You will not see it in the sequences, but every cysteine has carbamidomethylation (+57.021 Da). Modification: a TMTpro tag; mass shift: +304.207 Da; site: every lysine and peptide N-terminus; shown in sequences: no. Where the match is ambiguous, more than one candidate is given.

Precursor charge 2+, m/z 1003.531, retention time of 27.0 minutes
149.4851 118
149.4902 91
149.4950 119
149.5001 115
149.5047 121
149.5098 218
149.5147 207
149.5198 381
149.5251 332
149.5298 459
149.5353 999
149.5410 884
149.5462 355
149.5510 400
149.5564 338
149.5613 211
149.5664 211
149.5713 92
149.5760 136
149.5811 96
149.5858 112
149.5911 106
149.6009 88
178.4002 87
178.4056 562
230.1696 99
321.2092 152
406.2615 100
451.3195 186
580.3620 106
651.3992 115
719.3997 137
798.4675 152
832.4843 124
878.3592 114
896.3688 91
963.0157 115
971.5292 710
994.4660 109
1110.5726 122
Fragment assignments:
- b1, 406.2615
- y1, 451.3195
- y2, 580.3620
- y3, 651.3992
- b4, 719.3997
- y4, 798.4675
- b5, 832.4843
- parent-CH4SO²⁺, 971.5292
- y7-CH4SO, 1110.5726
Peptide candidates:
1. TANQLM(ox)NDFAEK, probability 90%
PTMs: oxidation on M6
Molecular formula: C74[13C]14H142N18[15N]4O28S
Calculated mass: 2005.0436 Da
Protein: DNA repair protein RAD50 (RAD50, Q92878)
Taxon: Homo sapiens
Measured neutral mass: 2005.047 Da
Order not fixed by the main ion series: A2-Q4, M6-D8

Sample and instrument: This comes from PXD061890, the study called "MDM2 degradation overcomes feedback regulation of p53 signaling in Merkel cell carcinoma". Sample organism: Homo sapiens. Protein cleavage by trypsin. Instrument: Orbitrap Fusion Lumos (fragmentation by HCD).